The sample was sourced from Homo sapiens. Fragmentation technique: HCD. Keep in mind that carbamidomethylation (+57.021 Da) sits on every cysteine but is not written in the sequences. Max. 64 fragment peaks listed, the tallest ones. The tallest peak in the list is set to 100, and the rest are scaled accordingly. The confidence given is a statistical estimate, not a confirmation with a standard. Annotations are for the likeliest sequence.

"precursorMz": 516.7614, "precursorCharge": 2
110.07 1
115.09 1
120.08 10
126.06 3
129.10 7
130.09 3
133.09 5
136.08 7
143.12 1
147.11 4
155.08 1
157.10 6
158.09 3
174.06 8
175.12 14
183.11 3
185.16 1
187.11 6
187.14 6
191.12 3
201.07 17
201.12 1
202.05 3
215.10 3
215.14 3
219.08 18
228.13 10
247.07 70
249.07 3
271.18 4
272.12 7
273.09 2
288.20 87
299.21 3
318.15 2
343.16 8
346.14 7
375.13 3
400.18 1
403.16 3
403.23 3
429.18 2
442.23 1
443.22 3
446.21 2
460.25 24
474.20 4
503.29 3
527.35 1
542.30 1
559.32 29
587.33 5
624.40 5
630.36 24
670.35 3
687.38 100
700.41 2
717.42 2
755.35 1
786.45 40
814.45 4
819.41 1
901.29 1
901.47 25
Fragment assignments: 175.12 -> y1 +R; 288.20 -> y2 +L; 403.23 -> y3 +D; 460.25 -> y4 +G; 559.32 -> y5 +V; 630.36 -> y6 +A; 687.38 -> y7 +G; 786.45 -> y8 +V; 901.47 -> y9 +D; 247.07 -> b2 +MD; 346.14 -> b3 +V; 403.16 -> b4 +G; 474.20 -> b5 +A; 158.09 -> y1-17; 271.18 -> y2-17; 443.22 -> y4-17; 542.30 -> y5-17; 670.35 -> y7-17; 442.23 -> y9-18^2; 219.08 -> a2; 318.15 -> a3; 446.21 -> a5; 129.10 -> internal-VG-28; 157.10 -> internal-VG; 187.11 -> internal-DV-28; 215.10 -> internal-DV; 228.13 -> internal-VGA; 272.12 -> internal-DVG; 343.16 -> internal-DVGA
Peptide: MDVGAVGDLR 0.99
Precursor mass error: +1.2 ppm
Taxon: Homo sapiens